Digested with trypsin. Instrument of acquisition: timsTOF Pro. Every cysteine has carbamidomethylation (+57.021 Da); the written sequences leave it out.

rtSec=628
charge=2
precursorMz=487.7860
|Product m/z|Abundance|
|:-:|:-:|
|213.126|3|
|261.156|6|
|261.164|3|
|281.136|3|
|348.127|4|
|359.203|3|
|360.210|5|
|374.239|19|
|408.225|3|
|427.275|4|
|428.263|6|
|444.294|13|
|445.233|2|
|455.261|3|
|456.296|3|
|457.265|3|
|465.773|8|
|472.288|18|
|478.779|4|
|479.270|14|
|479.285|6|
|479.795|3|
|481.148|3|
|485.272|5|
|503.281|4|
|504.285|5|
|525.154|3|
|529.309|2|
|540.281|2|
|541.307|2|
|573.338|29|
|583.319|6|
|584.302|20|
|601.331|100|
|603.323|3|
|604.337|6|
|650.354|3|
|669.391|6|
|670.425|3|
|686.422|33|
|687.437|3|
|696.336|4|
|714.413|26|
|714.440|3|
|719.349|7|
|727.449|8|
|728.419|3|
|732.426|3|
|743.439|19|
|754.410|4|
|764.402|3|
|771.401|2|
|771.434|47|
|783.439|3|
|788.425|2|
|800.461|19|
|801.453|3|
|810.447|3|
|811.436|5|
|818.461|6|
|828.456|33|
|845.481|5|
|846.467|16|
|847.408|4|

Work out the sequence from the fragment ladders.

The precursor's neutral mass is 973.557 Da, given m/z 487.7860 and charge 2+.

y ladder as read from the C-terminus, with water plus a proton (19.018) as the base:
y ion 261.156: +242.138 = a gap, perhaps E + L/I, or K + N
y ion 374.239: +113.083 = L/I
y ion 503.281: +129.042 = E
y ion 818.461: +315.180 = a stretch that the mass alone does not identify
From the end of the y ladder to the whole peptide (MH+): 156.10 = R

b ladder, starting at 1.007 for a proton, read from the N-terminus:
b ion 359.203: +358.196 = a stretch that the mass alone does not identify
b ion 472.288: +113.085 = L/I
b ion 601.331: +129.043 = E
b ion 714.413: +113.082 = L/I
b ion 771.434: +57.021 = G
b ion 828.456: +57.022 = G
Gap from the last b ion to MH+ - H2O: 128.10 = K

Between the cleavages of b 359.203 and y 818.461, by the precursor mass: 202.09 = a gap, perhaps A + M, or T + T

Sequence with mass gaps: R[202.09]LELGGK. L = Leu or Ile.

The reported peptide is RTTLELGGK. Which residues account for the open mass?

- TT: calculated 202.095, observed 202.09
Whole peptide: calculated 973.556 Da, measured 973.557.

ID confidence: 99%
Peaks accounted for: 261.156 (y3), 374.239 (y4), 503.281 (y5), 818.461 (y8), 359.203 (b3), 472.288 (b4), 601.331 (b5), 714.413 (b6), 771.434 (b7), 828.456 (b8), 485.272 (y5-H2O), 455.261 (b4-NH3), 583.319 (b5-H2O), 584.302 (b5-NH3), 754.410 (b7-NH3), 810.447 (b8-H2O), 811.436 (b8-NH3), 444.294 (a4), 573.338 (a5), 686.422 (a6), 743.439 (a7), 800.461 (a8), 478.779 (parent-H2O^2+), 479.270 (parent-NH3^2+), 457.265 (internal TLEL)